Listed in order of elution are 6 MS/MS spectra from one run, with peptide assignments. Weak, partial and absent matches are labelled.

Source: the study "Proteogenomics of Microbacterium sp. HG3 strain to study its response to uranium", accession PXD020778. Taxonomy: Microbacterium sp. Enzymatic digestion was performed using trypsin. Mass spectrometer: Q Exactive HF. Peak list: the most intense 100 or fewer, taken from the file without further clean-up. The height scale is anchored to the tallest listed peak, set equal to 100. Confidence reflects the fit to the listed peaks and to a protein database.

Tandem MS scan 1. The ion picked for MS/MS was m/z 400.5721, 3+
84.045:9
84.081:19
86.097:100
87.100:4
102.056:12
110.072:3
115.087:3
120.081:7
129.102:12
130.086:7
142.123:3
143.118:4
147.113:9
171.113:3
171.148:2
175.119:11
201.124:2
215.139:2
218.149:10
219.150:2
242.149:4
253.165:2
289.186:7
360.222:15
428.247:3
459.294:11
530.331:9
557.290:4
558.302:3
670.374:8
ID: KADIELAVAAAK 99%
Annotation: {"84.045": "imm E-H2O", "84.081": "imm K-NH3", "86.097": "imm L/I", "87.100": "imm L/I 13C", "102.056": "imm E", "129.102": "y1-H2O", "130.086": "y1-NH3", "143.118": "int(AV-CO)", "147.113": "y1", "171.113": "int(AV)", "201.124": "y2-NH3", "218.149": "y2", "219.150": "y2 13C", "242.149": "int(AVA)", "289.186": "y3", "360.222": "y4", "428.247": "b4", "459.294": "y5", "530.331": "y6", "557.290": "b5", "670.374": "b6"}

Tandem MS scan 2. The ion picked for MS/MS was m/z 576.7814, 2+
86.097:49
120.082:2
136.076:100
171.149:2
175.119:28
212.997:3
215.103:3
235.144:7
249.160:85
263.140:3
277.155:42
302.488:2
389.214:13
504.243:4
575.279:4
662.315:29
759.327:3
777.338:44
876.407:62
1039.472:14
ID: LYVDSADVDR 99%
Annotation: {"86.097": "imm L/I", "136.076": "imm Y", "175.119": "y1", "215.103": "int(VD)", "235.144": "int(YV-CO)", "249.160": "a2", "263.140": "int(YV)", "277.155": "b2", "389.214": "y3", "504.243": "y4", "662.315": "y6", "759.327": "y7-H2O", "777.338": "y7", "876.407": "y8", "1039.472": "y9"}

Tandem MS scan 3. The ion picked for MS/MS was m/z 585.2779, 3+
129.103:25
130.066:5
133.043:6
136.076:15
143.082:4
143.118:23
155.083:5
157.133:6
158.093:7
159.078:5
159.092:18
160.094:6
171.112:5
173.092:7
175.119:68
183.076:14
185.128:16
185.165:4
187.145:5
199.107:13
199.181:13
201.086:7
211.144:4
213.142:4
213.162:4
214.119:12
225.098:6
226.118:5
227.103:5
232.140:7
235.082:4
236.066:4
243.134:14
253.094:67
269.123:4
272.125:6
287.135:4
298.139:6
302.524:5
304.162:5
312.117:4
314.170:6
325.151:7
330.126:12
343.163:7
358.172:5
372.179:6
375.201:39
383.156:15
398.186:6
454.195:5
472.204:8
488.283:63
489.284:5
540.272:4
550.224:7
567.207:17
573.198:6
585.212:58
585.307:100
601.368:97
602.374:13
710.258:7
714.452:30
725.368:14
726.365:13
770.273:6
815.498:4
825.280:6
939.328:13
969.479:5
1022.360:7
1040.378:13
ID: DHPEAC(cam)DNTLLIAER 99%
Annotation: {"133.043": "imm C(cam)", "157.133": "int(IA-CO)", "158.093": "y1-NH3", "173.092": "int(EA-CO)", "175.119": "y1", "183.076": "int(EA-H2O)", "185.128": "int(IA)", "199.107": "int(PE-CO)", "201.086": "int(EA)", "225.098": "a2", "227.103": "int(PE)", "235.082": "b2-H2O", "253.094": "b2", "287.135": "y2-NH3", "298.139": "int(PEA)", "304.162": "y2", "314.170": "int(IAE)", "358.172": "y3-NH3", "375.201": "y3", "488.283": "y4", "489.284": "y4 13C", "550.224": "b5", "573.198": "int(PEAC(cam)D)", "601.368": "y5", "602.374": "y5 13C", "710.258": "b6", "714.452": "y6", "815.498": "y7", "825.280": "b7", "939.328": "b8", "1022.360": "b9-H2O", "1040.378": "b9"}

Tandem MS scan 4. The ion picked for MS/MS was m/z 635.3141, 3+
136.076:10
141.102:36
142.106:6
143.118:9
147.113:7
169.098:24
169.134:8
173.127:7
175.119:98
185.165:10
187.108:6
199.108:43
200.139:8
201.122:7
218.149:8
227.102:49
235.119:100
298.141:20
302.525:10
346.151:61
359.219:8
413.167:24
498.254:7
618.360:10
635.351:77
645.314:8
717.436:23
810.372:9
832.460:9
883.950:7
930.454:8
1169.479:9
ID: HPEADIFFDDVTVSRR 65%; or HPEADLFFDDVTVSRR 25%
These differ only by I and L, which have the same mass.
Annotation (top candidate): {"169.098": "int(VS-H2O)", "173.127": "int(VT-CO)", "175.119": "y1", "187.108": "int(VS)", "199.108": "int(PE-CO)", "201.122": "int(VT)", "227.102": "int(PE)", "235.119": "b2", "298.141": "int(PEA)", "346.151": "b3-H2O", "359.219": "y6^2", "413.167": "int(PEAD)", "618.360": "y5", "717.436": "y6", "810.372": "b7", "832.460": "y7", "883.950": "y15^2", "930.454": "y8-NH3", "1169.479": "b10-H2O"}

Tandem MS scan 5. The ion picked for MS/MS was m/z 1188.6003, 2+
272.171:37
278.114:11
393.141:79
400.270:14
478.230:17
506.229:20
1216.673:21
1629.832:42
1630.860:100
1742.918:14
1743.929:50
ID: YNDIQIGDEIETTELIEKPR 90%
Annotation: {"272.171": "y2", "278.114": "b2", "393.141": "b3", "400.270": "y3", "478.230": "a4", "506.229": "b4", "1629.832": "y14", "1742.918": "y15"}

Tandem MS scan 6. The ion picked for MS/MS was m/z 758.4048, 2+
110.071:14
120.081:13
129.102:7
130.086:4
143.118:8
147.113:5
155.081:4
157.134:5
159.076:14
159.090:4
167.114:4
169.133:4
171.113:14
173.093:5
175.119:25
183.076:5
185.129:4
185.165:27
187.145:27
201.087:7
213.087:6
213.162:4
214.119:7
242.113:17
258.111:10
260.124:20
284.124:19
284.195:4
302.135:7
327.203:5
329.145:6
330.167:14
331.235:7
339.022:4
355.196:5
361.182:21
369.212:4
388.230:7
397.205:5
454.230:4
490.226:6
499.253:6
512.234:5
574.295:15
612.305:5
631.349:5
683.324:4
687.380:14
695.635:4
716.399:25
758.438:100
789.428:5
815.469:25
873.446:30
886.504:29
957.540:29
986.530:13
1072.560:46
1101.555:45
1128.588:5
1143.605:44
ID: TGTLADAAVLIEGER 99%
Annotation: {"143.118": "int(AV-CO)", "157.134": "int(LA-CO)", "159.076": "b2", "171.113": "int(AV)", "175.119": "y1", "185.129": "int(LA)", "185.165": "int(VL-CO)", "213.162": "int(VL)", "242.113": "b3-H2O", "258.111": "int(ADA)", "260.124": "b3", "284.195": "int(AVL)", "329.145": "int(ADAA)", "355.196": "b4-H2O", "361.182": "y3", "490.226": "y4", "612.305": "b7-H2O", "716.399": "y6", "815.469": "y7", "886.504": "y8", "957.540": "y9", "1072.560": "y10", "1143.605": "y11"}